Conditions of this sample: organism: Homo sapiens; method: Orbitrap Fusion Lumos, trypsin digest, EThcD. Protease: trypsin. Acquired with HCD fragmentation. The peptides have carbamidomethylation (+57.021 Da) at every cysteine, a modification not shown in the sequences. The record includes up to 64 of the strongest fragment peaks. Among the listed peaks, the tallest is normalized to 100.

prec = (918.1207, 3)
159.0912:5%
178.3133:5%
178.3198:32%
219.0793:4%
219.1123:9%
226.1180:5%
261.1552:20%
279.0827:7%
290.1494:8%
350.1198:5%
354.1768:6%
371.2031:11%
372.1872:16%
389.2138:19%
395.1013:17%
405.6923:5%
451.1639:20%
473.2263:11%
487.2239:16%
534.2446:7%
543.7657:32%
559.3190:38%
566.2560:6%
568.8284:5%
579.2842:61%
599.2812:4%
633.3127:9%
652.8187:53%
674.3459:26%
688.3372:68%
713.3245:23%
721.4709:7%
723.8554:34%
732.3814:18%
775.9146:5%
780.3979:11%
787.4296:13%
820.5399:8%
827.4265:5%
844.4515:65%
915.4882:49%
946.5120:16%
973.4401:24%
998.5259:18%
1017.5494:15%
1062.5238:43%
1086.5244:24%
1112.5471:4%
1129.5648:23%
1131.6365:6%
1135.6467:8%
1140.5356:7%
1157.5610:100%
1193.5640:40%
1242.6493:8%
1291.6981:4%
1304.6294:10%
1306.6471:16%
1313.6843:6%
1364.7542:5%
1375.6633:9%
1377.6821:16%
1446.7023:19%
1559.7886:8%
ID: FPDPAANPYLAFAALMM[Oxidation]AGLDGIQNK 0.75 or PFDPAANPYLAFAALMM[Oxidation]AGLDGIQNK 0.20
Two adjacent residues could be the other way round.
Precursor neutral mass: 2751.340 Da
Ions assigned (best match):
mz,ion
219.0793,int. M[Oxidation]A
219.1123,int. AF
261.1552,y2
279.0827,int. MM[Oxidation]
290.1494,int. AFA
350.1198,int. MM[Oxidation]A
354.1768,int. PAAN
371.2031,y3-H2O
372.1872,y3-NH3
389.2138,y3
559.3190,y5
566.2560,int. PDPAAN
599.2812,b6
674.3459,y6
713.3245,b7
787.4296,y7
827.4265,y8-NH3
844.4515,y8
915.4882,y9
973.4401,b9
998.5259,y10-CH4SO
1062.5238,y10
1086.5244,b10
1129.5648,a11
1140.5356,b11-NH3
1157.5610,b11
1193.5640,y11
1242.6493,y12-CH4SO
1304.6294,b12
1306.6471,y12
1313.6843,y13-CH4SO
1375.6633,b13
1377.6821,y13
1446.7023,b14
1559.7886,b15